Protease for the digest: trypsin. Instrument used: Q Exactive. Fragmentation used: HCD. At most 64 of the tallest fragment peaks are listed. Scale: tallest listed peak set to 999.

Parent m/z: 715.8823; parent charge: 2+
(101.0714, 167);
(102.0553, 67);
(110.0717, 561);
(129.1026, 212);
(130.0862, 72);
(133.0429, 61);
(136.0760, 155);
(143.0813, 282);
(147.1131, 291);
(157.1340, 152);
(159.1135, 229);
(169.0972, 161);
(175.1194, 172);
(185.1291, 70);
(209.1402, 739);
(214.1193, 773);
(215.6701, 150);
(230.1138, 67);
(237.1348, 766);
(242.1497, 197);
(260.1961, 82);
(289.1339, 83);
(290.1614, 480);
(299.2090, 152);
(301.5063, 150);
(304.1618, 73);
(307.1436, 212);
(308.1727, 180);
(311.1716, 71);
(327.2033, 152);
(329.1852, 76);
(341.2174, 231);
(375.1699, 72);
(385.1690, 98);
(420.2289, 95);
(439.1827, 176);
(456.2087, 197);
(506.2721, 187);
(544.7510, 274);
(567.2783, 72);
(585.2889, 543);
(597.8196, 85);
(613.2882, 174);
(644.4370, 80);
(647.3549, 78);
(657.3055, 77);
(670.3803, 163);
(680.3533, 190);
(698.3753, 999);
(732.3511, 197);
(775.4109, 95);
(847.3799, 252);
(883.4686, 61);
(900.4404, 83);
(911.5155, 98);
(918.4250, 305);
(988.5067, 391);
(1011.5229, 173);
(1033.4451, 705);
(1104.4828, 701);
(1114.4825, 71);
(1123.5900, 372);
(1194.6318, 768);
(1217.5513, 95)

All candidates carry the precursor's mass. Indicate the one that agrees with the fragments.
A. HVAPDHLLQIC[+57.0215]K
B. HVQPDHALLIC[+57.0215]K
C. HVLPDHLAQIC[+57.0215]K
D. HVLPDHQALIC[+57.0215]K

HVAPDHLLQIC[+57.0215]K, labeled A. Matched b and y ions: 12 for A, 9 for B, 10 for C and 9 for D.

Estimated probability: 99%
Peak labels:
- 101.0714: imm. Q
- 110.0717: imm. H
- 129.1026: y1-H2O
- 130.0862: y1-NH3
- 133.0429: imm. C(cam)
- 147.1131: y1
- 209.1402: a2
- 237.1348: b2
- 289.1339: y2-H2O
- 290.1614: b3-H2O
- 307.1436: y2
- 308.1727: b3
- 420.2289: y3
- 506.2721: b9++
- 597.8196: y10++
- 647.3549: y11++
- 657.3055: b6
- 911.5155: y7
- 1123.5900: y9
- 1194.6318: y10